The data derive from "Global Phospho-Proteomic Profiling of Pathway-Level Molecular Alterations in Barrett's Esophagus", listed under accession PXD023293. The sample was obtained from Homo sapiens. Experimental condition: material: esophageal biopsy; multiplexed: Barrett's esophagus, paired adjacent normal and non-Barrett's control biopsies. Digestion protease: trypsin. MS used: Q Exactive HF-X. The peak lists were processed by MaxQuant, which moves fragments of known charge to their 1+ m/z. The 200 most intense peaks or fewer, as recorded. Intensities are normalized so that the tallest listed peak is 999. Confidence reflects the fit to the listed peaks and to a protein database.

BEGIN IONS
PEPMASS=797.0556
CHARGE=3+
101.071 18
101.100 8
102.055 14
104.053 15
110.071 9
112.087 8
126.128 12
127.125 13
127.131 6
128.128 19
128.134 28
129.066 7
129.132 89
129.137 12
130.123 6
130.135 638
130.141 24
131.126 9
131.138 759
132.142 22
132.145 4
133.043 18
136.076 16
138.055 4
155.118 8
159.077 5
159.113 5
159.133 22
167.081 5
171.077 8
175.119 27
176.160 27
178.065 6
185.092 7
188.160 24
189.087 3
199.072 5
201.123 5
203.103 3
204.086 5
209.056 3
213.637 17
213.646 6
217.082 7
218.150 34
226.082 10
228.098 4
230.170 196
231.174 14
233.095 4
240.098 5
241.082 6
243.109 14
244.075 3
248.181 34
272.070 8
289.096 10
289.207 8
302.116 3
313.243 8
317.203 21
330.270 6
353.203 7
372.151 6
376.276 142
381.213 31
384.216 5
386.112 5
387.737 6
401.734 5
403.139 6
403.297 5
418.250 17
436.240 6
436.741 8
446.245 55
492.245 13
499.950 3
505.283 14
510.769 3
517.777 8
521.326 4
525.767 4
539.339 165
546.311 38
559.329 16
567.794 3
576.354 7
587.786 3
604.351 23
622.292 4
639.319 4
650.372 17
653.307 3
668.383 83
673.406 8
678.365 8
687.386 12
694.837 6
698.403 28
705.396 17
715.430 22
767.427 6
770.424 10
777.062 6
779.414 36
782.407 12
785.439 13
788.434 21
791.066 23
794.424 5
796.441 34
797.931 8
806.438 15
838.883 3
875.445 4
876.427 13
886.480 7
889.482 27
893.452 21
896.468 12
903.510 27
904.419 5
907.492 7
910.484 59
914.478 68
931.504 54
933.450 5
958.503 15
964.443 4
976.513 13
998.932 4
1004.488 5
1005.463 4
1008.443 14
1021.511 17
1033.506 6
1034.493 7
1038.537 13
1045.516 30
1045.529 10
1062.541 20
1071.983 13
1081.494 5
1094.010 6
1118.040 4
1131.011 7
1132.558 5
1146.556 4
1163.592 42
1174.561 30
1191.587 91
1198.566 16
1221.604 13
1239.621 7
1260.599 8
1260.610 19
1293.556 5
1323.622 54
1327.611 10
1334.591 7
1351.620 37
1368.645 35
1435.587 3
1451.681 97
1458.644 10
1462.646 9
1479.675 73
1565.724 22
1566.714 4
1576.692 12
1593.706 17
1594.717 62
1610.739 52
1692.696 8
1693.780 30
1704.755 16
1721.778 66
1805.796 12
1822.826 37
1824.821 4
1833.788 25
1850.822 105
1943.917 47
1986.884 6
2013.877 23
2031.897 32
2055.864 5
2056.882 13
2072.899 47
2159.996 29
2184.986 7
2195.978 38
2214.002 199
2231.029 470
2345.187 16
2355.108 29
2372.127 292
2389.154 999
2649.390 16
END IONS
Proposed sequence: [+229.1629]-SELRSEMEC[+57.0215]QNQEYK[+229.1629] (confidence 99%)
Elemental formula: C93[13C]8H163N25[15N]2O35S2; Protein's organism: Homo sapiens; Termini: one end was not made by the enzyme; Order taken from the database: none
Explained peaks:
| m/z | ion |
|---|---|
| 2389.154 | prec |
| 131.138 | tag reporter |
| 130.135 | tag reporter |
| 230.170 | whole tag |
| 539.339 | y2 |
| 376.276 | y1 |
| 1850.822 | b13 |
| 1451.681 | a10 |
| 1191.587 | b8 |
| 129.132 | tag reporter |
| 668.383 | y3 |
| 1479.675 | b10 |
| 914.478 | b6-NH3 |
| 1721.778 | b12 |
| 910.484 | y5 |
| 446.245 | b2 |
| 931.504 | b6 |
| 1323.622 | a9 |
| 1943.917 | y13 |
| 1163.592 | a8 |
| 1822.826 | a13 |
| 1351.620 | b9 |
| 779.414 | y4-NH3 |
| 1693.780 | a12 |
| 1174.561 | b8-NH3 |
| 1045.516 | b7-NH3 |
| 128.134 | tag reporter |
| 698.403 | b4-NH3 |
| 903.510 | a6 |
| 1833.788 | b13-NH3 |
| 130.141 | tag reporter |
| 2013.877 | b14 |
| 132.142 | tag reporter iso1 |
| 715.430 | b4 |
| 1565.724 | a11 |
| 317.203 | b1 |
| 893.452 | y5-NH3 |
| 1062.541 | b7 |
| 128.128 | tag reporter |
| 133.043 | Imm-C(cam) |
| 101.071 | Imm-Q |
| 1021.511 | y6-NH3 |
| 650.372 | y3-H2O |
| 418.250 | a2 |
| 1593.706 | b11 |
| 1198.566 | y7 |
| 136.076 | Imm-Y |
| 1704.755 | b12-NH3 |
| 559.329 | b3 |
| 104.053 | Imm-M |
| 102.055 | Imm-E |
| 231.174 | whole tag iso1 |
| 1038.537 | y6 |
| 785.439 | b5-NH3 |
| 127.125 | tag reporter |
| 1576.692 | b11-NH3 |
| 129.137 | tag reporter |
| 126.128 | tag reporter |
| 1458.644 | y9 |
| 1327.611 | y8 |
| 1462.646 | b10-NH3 |
| 289.207 | a1 |
| 112.087 | Imm-R-NH3 |
| 1334.591 | b9-NH3 |
| 127.131 | tag reporter |
| 403.139 | internal-C[+57.0215]QN |
| 372.151 | internal-NQE |
| 401.734 | b5++ |
| 998.932 | b14-NH3++ |
| 1566.714 | a11 iso1 |
| 521.326 | y2-H2O |
| 510.769 | y6-H2O++ |
| 587.786 | b8-NH3++ |